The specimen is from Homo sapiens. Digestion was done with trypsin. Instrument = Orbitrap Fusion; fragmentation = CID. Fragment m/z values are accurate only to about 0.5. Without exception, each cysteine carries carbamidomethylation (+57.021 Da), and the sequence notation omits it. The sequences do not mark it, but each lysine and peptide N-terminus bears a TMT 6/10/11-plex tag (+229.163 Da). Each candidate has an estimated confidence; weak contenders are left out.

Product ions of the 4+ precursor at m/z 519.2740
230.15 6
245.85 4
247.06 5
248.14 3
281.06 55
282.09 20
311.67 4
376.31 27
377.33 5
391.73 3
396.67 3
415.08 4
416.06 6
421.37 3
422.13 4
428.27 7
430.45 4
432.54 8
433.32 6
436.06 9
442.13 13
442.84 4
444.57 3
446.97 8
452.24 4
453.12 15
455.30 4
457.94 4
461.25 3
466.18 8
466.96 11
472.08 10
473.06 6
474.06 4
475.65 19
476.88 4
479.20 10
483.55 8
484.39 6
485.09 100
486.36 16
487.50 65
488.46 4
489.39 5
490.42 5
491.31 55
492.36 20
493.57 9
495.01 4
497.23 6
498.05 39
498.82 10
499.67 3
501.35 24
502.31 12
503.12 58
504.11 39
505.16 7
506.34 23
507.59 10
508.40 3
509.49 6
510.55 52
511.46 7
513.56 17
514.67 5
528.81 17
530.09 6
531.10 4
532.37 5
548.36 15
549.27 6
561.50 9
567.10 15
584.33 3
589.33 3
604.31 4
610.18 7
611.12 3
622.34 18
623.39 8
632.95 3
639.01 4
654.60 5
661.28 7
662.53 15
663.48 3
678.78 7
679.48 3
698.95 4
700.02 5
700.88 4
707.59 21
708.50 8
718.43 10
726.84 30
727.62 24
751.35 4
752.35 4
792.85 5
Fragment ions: y2 +DK (491.31); y3 +M (622.34); y4 +E (751.35); y9^3+ (453.12); y10^2+ +G (707.59); y10^3+ (472.08); b3 +SSG (461.25); b4 +S (548.36); b6 +LG (718.43); b8^2+ +HR (506.34); b11^2+ +PSQ (662.53); b11^3+ (442.13); b12^2+ +E (726.84); b12^3+ (485.09); y2 isotope (492.36); b4 isotope (549.27); y3 isotope (623.39)
Sequence: SSGSLGHRPSQEMDK (prob. 99%)
PTMs: only the fixed ones; Elemental formula: C80[13C]8H146N24[15N]2O29S; Calculated monoisotopic mass: 2073.0679 Da; Mass error: -0.5 ppm; Share of listed intensity explained: 30%; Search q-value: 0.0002; From protein: Centrosomal protein of 170 kDa (CEP170, Q5SW79); Protein's organism: Homo sapiens; Measured neutral mass: 2073.067 Da